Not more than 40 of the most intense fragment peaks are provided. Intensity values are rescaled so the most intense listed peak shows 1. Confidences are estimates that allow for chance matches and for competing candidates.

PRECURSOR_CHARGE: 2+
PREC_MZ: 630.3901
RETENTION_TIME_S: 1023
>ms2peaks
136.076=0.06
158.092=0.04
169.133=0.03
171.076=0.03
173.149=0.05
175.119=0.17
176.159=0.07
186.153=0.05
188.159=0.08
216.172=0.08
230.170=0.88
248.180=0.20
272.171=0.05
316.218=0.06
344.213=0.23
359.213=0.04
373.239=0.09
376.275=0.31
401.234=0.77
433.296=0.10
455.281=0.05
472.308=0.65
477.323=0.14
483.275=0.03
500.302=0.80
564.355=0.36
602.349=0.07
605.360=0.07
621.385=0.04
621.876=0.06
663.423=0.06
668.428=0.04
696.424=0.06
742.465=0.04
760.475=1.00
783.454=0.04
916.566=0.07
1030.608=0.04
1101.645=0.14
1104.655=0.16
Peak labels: [(376.275, "y1"), (477.323, "y2"), (564.355, "y3"), (663.423, "y4"), (760.475, "y5"), (916.566, "y7"), (344.213, "b1"), (401.234, "b2"), (500.302, "b3"), (696.424, "b5"), (783.454, "b6"), (742.465, "y5-18"), (483.275, "b3-17"), (316.218, "a1"), (373.239, "a2"), (472.308, "a3"), (668.428, "a5"), (621.385, "prec-18(2+)"), (621.876, "prec-17(2+)"), (230.170, "whole tag")]
Interpretation: (tmt)-NGVPVSTK(tmt)
Estimated confidence: 99%
Next best: none close
Chemical formula: C50[13C]8H100N12[15N]2O16
Theoretical neutral mass: 1258.7651 Da
Precursor mass error: +0.4 ppm
Intensity explained: 78%
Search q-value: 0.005
Observed mass: 1258.766 Da
Peptide ends: one end was not made by the enzyme

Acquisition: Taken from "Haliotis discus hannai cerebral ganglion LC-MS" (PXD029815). The material is from Haliotis discus hannai. Sample conditions: run type: fraction series; material: cerebral ganglion; time of day: 00:00 (group D) and 12:00 (group L) mixed in TMT set. Enzyme used for proteolysis: trypsin. MS instrument: LTQ FT | fragmentation: HCD.